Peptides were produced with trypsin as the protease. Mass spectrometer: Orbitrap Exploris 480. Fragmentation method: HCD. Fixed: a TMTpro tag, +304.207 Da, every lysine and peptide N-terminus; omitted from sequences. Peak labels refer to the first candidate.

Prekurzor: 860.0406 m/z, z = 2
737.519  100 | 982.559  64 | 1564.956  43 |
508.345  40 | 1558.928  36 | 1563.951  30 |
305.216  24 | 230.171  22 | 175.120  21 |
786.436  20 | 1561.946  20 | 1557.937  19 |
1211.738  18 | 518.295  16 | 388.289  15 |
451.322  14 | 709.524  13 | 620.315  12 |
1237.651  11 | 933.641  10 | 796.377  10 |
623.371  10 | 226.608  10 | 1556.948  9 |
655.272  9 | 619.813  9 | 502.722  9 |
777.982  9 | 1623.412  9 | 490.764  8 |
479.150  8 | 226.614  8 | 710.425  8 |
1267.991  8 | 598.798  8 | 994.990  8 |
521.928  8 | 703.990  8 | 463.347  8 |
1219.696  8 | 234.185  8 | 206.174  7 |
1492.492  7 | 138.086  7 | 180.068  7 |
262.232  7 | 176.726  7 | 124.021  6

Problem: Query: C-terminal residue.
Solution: Lysine (K)

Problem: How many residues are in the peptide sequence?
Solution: The peptide has 7 residues.

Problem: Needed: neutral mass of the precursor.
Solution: With 1.00728 as the proton mass, (m/z − 1.00728) × 2 = 1718.067 Da.

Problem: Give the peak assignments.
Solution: 451.322 -> y1 +K | 508.345 -> y2 +G | 623.371 -> y3 +D | 786.436 -> y4 +Y | 982.559 -> y6 +PV | 737.519 -> b1 +K | 933.641 -> b3 +PV | 1211.738 -> b5 +YD | 709.524 -> a1 | 305.216 -> tag ion

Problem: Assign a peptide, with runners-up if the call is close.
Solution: KPVYDGK
Posterior probability: 95%
Alternative assignments: none